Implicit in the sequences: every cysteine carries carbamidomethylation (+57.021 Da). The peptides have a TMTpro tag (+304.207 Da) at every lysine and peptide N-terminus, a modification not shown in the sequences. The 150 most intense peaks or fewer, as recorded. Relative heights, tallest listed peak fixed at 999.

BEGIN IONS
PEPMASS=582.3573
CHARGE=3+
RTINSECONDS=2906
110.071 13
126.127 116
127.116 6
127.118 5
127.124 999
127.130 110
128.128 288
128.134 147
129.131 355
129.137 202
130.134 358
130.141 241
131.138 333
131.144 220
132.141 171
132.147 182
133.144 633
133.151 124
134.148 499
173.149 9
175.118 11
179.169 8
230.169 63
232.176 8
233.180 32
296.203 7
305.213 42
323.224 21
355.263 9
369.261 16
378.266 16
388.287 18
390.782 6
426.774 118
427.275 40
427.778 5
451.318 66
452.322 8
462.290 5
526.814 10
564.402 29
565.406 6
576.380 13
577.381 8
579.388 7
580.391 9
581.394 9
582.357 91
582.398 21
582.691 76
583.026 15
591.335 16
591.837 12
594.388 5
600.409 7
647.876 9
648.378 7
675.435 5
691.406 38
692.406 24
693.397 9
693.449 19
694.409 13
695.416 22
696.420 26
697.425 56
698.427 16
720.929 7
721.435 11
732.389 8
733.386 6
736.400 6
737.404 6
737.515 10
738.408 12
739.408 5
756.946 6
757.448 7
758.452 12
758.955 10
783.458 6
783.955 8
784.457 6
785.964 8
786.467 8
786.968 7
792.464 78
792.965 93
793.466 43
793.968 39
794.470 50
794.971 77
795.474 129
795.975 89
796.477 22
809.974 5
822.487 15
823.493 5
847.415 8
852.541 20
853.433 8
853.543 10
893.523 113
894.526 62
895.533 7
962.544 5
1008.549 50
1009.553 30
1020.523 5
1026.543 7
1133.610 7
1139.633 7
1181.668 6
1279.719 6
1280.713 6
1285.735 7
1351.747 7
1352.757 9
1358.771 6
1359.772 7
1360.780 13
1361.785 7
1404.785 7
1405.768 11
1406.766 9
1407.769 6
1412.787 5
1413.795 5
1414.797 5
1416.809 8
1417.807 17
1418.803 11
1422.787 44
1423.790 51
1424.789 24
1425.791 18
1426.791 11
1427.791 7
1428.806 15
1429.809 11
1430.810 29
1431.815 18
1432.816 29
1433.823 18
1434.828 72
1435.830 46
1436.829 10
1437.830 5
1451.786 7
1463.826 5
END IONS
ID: KN(deam)AEELK, 99%
Mods: deamidation on N2
Chemical formula: C59[13C]21H136N12[15N]6O23
Theoretical neutral mass: 1744.0552 Da
Error: -3.0 ppm
Explained intensity: 76%
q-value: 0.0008
Source protein: Apolipoprotein A-IV (APOA4, P06727)
Location: 247-253
Organism: Homo sapiens
Residues whose order the peaks leave open: none
Peak annotations:
- y1+, 451.318
- y2+, 564.402
- y3+, 693.449
- y4+, 822.487
- y5+, 893.523
- y6+, 1008.549
- b1+, 737.515
- b1++, 369.261
- b2+, 852.541
- b2++, 426.774
- b3++, 462.290
- b4++, 526.814
- b5+, 1181.668
- b5++, 591.335
- b6++, 647.876
- y3-H2O+, 675.435
- prec+++, 582.357
- tag ion, 305.213
- tag reporter, 126.127
- tag reporter, 127.124
- tag reporter, 127.130
- tag reporter, 128.128
- tag reporter, 128.134
- tag reporter, 129.131
- tag reporter, 129.137
- tag reporter, 130.134
- tag reporter, 130.141
- tag reporter, 131.138
- tag reporter, 131.144
- tag reporter, 132.141
- tag reporter, 132.147
- tag reporter, 133.144
- tag reporter, 133.151
- tag reporter, 134.148
- b2++ isotope, 427.275
- b2++ 2nd isotope, 427.778
- y1+ isotope, 452.322
- y2+ isotope, 565.406
- prec+++ isotope, 582.691
- prec+++ 2nd isotope, 583.026
- b5++ isotope, 591.837
- b6++ isotope, 648.378
- y4+ isotope, 823.493
- b2+ isotope, 853.543
- y5+ isotope, 894.526
- y5+ 2nd isotope, 895.533
- y6+ isotope, 1009.553

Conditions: Species of origin: Homo sapiens. Protease used: trypsin. Recorded with HCD fragmentation (instrument: Orbitrap Exploris 480).